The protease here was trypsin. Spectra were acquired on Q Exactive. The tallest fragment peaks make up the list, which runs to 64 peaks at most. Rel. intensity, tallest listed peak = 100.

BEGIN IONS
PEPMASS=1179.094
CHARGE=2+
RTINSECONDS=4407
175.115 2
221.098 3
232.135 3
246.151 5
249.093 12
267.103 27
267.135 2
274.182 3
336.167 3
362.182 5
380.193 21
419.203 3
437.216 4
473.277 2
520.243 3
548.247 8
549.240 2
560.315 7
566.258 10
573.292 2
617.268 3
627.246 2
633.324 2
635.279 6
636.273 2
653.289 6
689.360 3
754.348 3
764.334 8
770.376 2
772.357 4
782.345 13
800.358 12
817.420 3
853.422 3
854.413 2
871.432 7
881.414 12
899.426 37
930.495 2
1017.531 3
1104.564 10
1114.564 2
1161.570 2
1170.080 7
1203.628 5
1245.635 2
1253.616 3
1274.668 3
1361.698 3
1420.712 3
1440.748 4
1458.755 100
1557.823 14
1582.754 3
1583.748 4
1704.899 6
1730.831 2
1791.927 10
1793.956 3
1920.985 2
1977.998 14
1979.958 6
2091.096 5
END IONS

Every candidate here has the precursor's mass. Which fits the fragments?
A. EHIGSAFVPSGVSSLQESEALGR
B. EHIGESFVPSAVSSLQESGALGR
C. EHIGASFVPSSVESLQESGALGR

Candidate B. b and y ions matched: 6 for A, 25 for B and 14 for C.

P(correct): 99%
Fragment ions: y15 at 1458.755; b8 at 899.426; b3 at 380.193; y20 at 1977.998; y16 at 1557.823; b7-H2O at 782.345; b8-H2O at 881.414; b7 at 800.358; y18 at 1791.927; b5 at 566.258; y11 at 1104.564; b5-H2O at 548.247; parent-H2O^2 at 1170.080; y6 at 560.315; a8 at 871.432; y17 at 1704.899; b6 at 653.289; b6-H2O at 635.279; y21 at 2091.096; b3-H2O at 362.182; y12 at 1203.628; b4 at 437.216; y15-H2O at 1440.748; y8 at 817.420; y10 at 1017.531; y14 at 1361.698; y13 at 1274.668; y7 at 689.360; b12 at 1253.616; b4-H2O at 419.203; y19 at 1920.985; y22^2 at 1114.564; y5 at 473.277; y9 at 930.495